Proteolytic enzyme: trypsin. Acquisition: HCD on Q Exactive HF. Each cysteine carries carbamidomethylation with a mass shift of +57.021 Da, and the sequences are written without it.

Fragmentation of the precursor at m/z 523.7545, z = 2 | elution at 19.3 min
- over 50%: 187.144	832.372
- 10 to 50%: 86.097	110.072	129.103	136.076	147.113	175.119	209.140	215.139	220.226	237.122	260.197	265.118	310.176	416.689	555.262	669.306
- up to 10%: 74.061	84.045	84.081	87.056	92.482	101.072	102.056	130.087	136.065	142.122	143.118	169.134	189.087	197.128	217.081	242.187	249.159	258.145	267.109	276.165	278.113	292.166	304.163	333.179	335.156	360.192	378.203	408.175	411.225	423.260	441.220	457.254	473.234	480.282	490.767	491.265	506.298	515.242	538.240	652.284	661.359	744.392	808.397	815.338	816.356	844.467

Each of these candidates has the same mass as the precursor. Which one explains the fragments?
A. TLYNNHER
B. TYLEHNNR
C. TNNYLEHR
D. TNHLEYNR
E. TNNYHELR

A
How many b and y ions match? 11 for A, 6 for B, 3 for C, 2 for D and 2 for E.

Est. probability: 99%
Peak annotations:
175.119: y1 +R
304.163: y2 +E
441.220: y3 +H
555.262: y4 +N
669.306: y5 +N
335.156: y5 2+
832.372: y6 +Y
416.689: y6 2+
473.234: y7 2+ +L
215.139: b2 +TL
378.203: b3 +Y
538.240: y4-NH3
652.284: y5-NH3
815.338: y6-NH3
408.175: y6-NH3 2+
197.128: b2-H2O
360.192: b3-H2O
74.061: a1
187.144: a2
515.242: prec-NH3 2+
267.109: int(HE)
278.113: int(YN)
84.045: E-H2O immonium
86.097: L/I immonium
87.056: N immonium
102.056: E immonium
110.072: H immonium
136.076: Y immonium